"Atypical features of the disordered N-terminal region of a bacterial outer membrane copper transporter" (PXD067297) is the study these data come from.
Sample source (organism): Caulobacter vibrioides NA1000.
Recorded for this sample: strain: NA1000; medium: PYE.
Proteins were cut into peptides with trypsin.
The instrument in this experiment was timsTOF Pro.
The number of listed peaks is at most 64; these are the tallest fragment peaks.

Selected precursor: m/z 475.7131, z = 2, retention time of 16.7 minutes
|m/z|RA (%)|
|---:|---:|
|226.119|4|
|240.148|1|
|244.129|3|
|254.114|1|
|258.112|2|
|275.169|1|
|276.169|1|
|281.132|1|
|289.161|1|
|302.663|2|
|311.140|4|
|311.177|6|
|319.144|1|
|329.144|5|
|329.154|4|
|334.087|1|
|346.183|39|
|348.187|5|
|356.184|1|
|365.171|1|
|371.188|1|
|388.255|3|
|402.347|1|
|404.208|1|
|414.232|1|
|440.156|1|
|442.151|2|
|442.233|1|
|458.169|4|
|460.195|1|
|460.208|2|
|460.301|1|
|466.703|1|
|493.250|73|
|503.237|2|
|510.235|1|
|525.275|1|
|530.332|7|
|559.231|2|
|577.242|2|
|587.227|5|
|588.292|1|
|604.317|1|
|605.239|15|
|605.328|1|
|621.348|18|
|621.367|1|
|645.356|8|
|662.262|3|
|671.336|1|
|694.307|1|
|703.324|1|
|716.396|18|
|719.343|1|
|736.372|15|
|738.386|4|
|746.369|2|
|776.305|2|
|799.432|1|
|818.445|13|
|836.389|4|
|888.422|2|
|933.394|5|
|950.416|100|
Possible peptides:
1. C[Pyro-carbamidomethyl]ADKFGNR (0.90)
Modified residues: cyclised carbamidomethylation on C1 | Calculated monoisotopic mass: 949.4076 Da | Error: +4.3 ppm | Intensity explained: 72% | Cleavages seen: 7 of 7 | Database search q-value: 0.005 | Measured neutral mass: 949.412 Da | Order not shown by the fragments: none
Fragment annotation:
244.13  internal DK
276.17  internal KF
289.16  y2
302.66  y5-NH3++
311.18  y5++
329.15  y3-NH3
346.18  y3
404.21  y7++
440.16  b4-H2O
458.17  b4
466.70  parent-H2O++
493.25  y4
577.24  a5
587.23  b5-H2O
604.32  y5-NH3
605.24  b5
621.35  y5
662.26  b6
719.34  y6-NH3
736.37  y6
776.31  b7
950.42  parent